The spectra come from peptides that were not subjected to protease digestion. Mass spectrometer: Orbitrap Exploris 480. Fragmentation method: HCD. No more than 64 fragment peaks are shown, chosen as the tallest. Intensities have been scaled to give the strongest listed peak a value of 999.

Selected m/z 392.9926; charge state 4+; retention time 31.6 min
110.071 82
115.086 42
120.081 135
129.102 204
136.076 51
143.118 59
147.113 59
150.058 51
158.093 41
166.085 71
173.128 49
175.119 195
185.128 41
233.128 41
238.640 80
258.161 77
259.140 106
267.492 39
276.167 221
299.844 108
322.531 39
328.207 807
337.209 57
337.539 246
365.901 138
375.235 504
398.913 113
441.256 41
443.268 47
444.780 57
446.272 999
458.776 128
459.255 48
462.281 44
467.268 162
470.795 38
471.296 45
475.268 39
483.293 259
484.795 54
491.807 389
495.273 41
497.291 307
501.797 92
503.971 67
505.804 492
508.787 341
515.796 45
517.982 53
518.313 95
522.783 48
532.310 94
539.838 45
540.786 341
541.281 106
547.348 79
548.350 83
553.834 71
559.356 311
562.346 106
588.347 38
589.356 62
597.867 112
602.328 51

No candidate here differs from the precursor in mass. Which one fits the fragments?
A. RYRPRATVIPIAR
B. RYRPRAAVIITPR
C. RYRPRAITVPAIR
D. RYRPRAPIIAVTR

Answer: D (RYRPRAPIIAVTR). Matched b and y ions by option: 4 for A, 4 for B, 4 for C and 14 for D.

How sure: high
Identified fragments:
mz,ion
175.119,y1
276.167,y2
375.235,y3
446.272,y4
559.356,y5
547.348,y10^2
238.640,b3^2
267.492,b6^3
299.844,b7^3
505.804,b8^2
337.539,b8^3
562.346,b9^2
597.867,b10^2
398.913,b10^3
158.093,y1-NH3
259.140,y2-NH3
328.207,y6-NH3^2
497.291,b8-NH3^2
553.834,b9-NH3^2
589.356,b10-NH3^2
185.128,int(IA)
136.076,immonium Y